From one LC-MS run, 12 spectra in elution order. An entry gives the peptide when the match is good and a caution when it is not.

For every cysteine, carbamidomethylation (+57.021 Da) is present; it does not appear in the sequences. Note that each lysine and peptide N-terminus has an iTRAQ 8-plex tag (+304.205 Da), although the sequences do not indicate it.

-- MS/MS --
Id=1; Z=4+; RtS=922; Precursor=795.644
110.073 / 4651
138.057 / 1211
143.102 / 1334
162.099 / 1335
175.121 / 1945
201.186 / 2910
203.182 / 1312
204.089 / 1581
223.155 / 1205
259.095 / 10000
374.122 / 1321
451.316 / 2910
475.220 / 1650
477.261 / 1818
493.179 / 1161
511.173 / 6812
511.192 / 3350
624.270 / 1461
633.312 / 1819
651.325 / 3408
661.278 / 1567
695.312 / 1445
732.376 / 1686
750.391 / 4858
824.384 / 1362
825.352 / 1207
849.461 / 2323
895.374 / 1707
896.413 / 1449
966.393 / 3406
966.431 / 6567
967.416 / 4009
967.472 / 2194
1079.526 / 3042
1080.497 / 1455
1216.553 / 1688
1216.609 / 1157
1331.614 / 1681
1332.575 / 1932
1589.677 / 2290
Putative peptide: GDSSVVTESSASEDMSTGLDSKPER, 0.60 / anything else, 0.40
Fragment matches: y1+ +R = 175.12, b2+ +GD = 477.26, b4+ +SS = 651.33, b5+ +V = 750.39, b6+ +V = 849.46, b4-H2O+ = 633.31, b5-H2O+ = 732.38

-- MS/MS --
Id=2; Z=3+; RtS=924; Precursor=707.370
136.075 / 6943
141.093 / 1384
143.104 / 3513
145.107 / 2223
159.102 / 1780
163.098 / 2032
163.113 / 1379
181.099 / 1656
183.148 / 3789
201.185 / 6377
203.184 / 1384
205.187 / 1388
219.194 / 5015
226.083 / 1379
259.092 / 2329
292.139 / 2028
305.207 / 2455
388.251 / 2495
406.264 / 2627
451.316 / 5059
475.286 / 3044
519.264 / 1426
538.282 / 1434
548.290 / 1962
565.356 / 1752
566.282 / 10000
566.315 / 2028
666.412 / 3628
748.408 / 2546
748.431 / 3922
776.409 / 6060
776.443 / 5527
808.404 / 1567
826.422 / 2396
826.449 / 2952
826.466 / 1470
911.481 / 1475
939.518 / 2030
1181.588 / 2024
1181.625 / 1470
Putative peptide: TCPIYQNICTNK, 0.99
Molecular formula: C77[13C]14H150N24[15N]2O27S2
Fragment matches: y1+ +K = 451.32, y2+ +N = 565.36, y3+ +T = 666.41, y4+ +C = 826.45, y5+ +I = 939.52, y7+ +QN = 1181.63, b1+ +T = 406.26, b2+ +C = 566.28, b4+ +PI = 776.44, b7+ +YQN = 1181.59, b2-H2O+ = 548.29, a4+ = 748.43, imm(Y) = 136.08

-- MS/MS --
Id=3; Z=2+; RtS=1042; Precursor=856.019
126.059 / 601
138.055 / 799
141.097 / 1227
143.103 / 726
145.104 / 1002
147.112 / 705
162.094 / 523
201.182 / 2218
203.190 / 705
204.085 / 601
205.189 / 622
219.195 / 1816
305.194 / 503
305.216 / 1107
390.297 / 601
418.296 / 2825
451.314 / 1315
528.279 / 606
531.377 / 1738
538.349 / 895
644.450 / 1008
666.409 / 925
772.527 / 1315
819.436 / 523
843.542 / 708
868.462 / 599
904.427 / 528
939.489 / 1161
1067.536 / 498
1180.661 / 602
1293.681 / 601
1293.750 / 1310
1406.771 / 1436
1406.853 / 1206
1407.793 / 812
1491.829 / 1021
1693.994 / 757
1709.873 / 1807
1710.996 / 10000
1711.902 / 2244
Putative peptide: ILLQASDQSK, 0.99
Molecular formula: C61[13C]14H131N19[15N]2O23
Source protein: HP domain-containing protein (Ahy_A04g020442, A0A445DHP5)
Fragment matches: y1+ +K = 451.31, y2+ +S = 538.35, y3+ +Q = 666.41, y5+ +SD = 868.46, y6+ +A = 939.49, y8+ +LQ = 1180.66, y9+ +L = 1293.75, b1+ +I = 418.30, b2+ +L = 531.38, b4+ +LQ = 772.53, a1+ = 390.30

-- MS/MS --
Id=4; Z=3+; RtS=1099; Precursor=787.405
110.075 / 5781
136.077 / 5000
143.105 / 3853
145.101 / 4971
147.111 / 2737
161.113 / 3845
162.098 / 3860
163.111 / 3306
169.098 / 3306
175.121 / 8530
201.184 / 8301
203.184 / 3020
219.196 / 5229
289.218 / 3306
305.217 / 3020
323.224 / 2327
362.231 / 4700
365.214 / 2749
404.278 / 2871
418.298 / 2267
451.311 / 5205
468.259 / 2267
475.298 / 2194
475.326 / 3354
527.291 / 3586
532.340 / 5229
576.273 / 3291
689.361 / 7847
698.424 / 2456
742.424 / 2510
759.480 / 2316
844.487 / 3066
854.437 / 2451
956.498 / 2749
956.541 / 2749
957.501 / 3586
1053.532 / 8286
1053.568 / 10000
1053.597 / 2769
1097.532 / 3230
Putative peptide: GIGPSAGTSSGMPPAVITNADR, 0.90
Molecular formula: C92[13C]7H166N29[15N]O34S
Source protein: non-specific serine/threonine protein kinase (Ahy_A01g001650, A0A445EP82)
Fragment matches: y1+ +R = 175.12, y5+ = 576.27, y6+ +I = 689.36, y9+ +PAV = 956.50, y10+ +P = 1053.57, y10++ = 527.29, b1+ +G = 362.23, b2+ +I = 475.33, b3+ +G = 532.34, b7+ = 844.49, b5-H2O+ = 698.42

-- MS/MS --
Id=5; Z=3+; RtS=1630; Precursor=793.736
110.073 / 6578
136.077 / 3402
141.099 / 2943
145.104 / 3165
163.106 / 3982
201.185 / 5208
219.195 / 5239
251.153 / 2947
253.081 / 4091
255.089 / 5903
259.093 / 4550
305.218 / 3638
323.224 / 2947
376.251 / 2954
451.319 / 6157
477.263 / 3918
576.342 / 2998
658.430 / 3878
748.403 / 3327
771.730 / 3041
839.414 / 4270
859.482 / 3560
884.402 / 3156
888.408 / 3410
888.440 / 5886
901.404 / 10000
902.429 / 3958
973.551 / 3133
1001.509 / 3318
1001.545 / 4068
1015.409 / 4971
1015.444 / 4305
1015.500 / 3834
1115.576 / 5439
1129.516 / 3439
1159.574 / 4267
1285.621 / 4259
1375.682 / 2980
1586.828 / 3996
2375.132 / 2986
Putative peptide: GDTFYIIHINPNSPDESR, 0.90
Molecular formula: C98[13C]7H159N28[15N]O34
Source protein: UspA domain-containing protein (Ahy_A04g019444, A0A445DFY6)
Fragment matches: y8+ = 901.40, y9+ +N = 1015.44, b2+ +GD = 477.26, b5+ +TFY = 888.44, b6+ +I = 1001.51, imm(H) = 110.07, imm(Y) = 136.08

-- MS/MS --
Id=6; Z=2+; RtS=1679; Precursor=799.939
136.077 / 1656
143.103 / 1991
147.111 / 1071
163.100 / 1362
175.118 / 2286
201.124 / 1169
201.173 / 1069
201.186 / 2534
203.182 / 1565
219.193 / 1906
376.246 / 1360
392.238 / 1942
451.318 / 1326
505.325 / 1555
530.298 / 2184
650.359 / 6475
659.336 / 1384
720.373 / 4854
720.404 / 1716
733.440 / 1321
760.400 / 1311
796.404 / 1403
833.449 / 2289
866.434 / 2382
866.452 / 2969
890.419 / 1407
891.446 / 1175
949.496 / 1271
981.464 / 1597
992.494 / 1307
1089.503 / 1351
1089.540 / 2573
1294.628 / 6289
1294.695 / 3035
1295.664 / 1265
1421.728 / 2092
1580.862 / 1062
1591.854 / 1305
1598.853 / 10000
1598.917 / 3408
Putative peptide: SLLDTDLAGYAR, 0.99
Molecular formula: C63[13C]7H115N18[15N]O23
Fragment matches: y1+ +R = 175.12, y6+ = 650.36, y8+ +TD = 866.43, y9+ +D = 981.46, b1+ +S = 392.24, b2+ +L = 505.33, b4+ +LD = 733.44, b6+ +TD = 949.50, precursor+ = 1598.85, imm(Y) = 136.08

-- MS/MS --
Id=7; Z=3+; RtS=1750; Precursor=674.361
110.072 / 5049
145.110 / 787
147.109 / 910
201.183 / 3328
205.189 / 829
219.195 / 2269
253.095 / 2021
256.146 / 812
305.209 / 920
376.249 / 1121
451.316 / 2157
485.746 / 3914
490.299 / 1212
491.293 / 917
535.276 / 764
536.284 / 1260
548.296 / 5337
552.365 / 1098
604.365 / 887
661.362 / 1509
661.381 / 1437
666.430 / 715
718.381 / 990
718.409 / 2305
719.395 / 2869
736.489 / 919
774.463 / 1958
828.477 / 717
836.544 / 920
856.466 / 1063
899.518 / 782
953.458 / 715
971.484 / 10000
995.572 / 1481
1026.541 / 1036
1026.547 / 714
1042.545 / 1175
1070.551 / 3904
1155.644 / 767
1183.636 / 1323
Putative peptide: GADILHDPWFNK, 0.90
Molecular formula: C80[13C]14H141N23[15N]2O24
Fragment matches: y1+ +K = 451.32, b3+ +GAD = 548.30, b4+ +I = 661.38, b5+ +L = 774.46, b7+ +HD = 1026.55, imm(H) = 110.07, intact tag = 305.21

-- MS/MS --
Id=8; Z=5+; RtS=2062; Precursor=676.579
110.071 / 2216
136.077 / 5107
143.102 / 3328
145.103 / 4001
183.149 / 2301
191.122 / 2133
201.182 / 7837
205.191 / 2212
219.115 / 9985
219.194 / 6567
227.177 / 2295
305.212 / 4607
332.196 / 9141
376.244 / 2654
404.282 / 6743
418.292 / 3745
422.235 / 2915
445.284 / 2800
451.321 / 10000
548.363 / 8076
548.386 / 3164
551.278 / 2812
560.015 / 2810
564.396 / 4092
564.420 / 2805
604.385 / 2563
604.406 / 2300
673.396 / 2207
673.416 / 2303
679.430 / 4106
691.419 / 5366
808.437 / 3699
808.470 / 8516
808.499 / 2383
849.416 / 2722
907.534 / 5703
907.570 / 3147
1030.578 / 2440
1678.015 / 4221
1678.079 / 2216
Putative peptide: VTVSPLELEDANEPPLNIYKPK, 0.90
Molecular formula: C133[13C]21H252N35[15N]3O45
Fragment matches: y1+ +K = 451.32, y2+ +P = 548.36, y9+ = 1678.08, y9+++ = 560.02, b1+ +V = 404.28, b3+ +TV = 604.41, b4+ +S = 691.42, b4-H2O+ = 673.42, imm(Y) = 136.08, intact tag = 305.21

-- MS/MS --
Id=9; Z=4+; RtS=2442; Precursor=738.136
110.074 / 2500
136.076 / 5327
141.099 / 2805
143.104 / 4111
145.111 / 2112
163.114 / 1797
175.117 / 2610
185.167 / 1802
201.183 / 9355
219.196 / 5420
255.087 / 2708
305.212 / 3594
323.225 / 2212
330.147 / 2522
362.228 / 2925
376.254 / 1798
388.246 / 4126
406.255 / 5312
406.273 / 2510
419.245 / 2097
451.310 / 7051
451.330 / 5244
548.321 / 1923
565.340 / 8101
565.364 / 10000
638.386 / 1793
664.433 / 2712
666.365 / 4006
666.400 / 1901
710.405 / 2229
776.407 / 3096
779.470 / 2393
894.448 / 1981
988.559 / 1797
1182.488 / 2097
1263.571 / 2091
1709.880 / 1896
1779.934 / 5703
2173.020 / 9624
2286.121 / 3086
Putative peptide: TPYLPDGRFDLEAYDDLVNK, 0.90
Molecular formula: C120[13C]14H205N31[15N]2O41
Fragment matches: y1+ +K = 451.31, y2+ +N = 565.36, y3+ +V = 664.43, b1+ +T = 406.26, b3+ +PY = 666.37, b4+ +L = 779.47, b13+ = 1779.93, b16+ +YDD = 2173.02, b17+ +L = 2286.12, a3+ = 638.39, imm(Y) = 136.08, intact tag = 305.21

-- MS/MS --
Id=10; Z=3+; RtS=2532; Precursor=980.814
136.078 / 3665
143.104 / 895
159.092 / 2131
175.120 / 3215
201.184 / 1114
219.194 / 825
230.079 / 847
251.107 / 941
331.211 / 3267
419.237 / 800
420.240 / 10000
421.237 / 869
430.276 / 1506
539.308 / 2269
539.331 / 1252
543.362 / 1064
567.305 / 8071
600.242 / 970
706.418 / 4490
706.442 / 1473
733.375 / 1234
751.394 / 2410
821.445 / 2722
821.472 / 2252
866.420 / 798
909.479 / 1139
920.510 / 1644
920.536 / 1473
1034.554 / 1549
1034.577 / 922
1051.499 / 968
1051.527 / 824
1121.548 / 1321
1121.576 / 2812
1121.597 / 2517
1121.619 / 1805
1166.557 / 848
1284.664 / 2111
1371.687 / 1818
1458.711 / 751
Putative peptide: DFPSWNDSDNSSYSNVDYLVGVR, 0.99
Molecular formula: C122[13C]7H186N33[15N]O45
Fragment matches: y1+ +R = 175.12, y3+ +GV = 331.21, y4+ +V = 430.28, y5+ +L = 543.36, y6+ +Y = 706.42, y7+ +D = 821.45, y8+ +V = 920.51, y9+ +N = 1034.55, y10+ +S = 1121.60, y11+ +Y = 1284.66, y12+ +S = 1371.69, y13+ +S = 1458.71, b1+ +D = 420.24, b2+ +F = 567.31, b4+ +PS = 751.39, b6+ +WN = 1051.53, b7+ +D = 1166.56, b4-H2O+ = 733.38, a2+ = 539.31, int ND = 230.08, int PSWND = 600.24, imm(Y) = 136.08, imm(W) = 159.09

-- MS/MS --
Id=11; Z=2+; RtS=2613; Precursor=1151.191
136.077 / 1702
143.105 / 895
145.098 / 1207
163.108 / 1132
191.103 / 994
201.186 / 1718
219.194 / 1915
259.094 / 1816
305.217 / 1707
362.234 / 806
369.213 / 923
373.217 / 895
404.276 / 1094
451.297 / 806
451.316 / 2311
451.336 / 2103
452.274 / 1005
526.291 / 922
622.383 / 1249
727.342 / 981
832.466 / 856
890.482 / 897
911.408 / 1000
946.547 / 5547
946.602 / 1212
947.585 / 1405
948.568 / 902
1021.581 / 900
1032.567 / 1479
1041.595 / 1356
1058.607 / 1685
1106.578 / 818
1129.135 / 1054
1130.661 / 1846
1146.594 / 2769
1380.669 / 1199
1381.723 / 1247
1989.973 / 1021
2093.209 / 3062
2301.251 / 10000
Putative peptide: GLFGQTITGTVVLMQK, 0.90
Molecular formula: C90[13C]14H177N25[15N]2O28S
Source protein: Lipoxygenase (Ahy_A09g046047, A0A445BNU6)
Fragment matches: y1+ +K = 451.32, b1+ +G = 362.23, b3+ +LF = 622.38, b7+ = 1021.58

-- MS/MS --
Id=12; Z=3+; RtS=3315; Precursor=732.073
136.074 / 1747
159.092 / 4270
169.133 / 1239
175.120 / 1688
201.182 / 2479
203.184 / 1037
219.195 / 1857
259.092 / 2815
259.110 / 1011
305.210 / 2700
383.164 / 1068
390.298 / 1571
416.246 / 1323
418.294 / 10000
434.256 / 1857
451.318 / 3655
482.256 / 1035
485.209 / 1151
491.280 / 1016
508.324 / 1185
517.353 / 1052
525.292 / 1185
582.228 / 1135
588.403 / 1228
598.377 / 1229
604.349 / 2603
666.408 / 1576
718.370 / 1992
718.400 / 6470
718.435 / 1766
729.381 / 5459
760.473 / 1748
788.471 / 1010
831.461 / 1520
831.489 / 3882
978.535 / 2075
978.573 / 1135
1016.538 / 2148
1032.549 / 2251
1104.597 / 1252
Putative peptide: EGINIFLAGFVPTENLR, 0.99
Molecular formula: C94[13C]7H160N25[15N]O28
Source protein: ABC transporter E family member (Ahy_Scaffold1g107279, A0A444WV33)
Fragment matches: y1+ +R = 175.12, y6+ = 729.38, y9+ +GFV = 1032.55, b1+ +E = 434.26, b2+ +G = 491.28, b3+ +I = 604.35, b4+ +N = 718.40, b5+ +I = 831.49, b6+ +F = 978.57, intact tag = 305.21

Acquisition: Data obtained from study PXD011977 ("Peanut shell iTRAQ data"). The specimen is from Arachis hypogaea. Experimental condition: run type: fraction series; material: shell; extract: high-pH reversed-phase peptide fraction; itraq channels: mixed treatment conditions. Proteins were proteolysed with trypsin. Measured on TripleTOF 5600.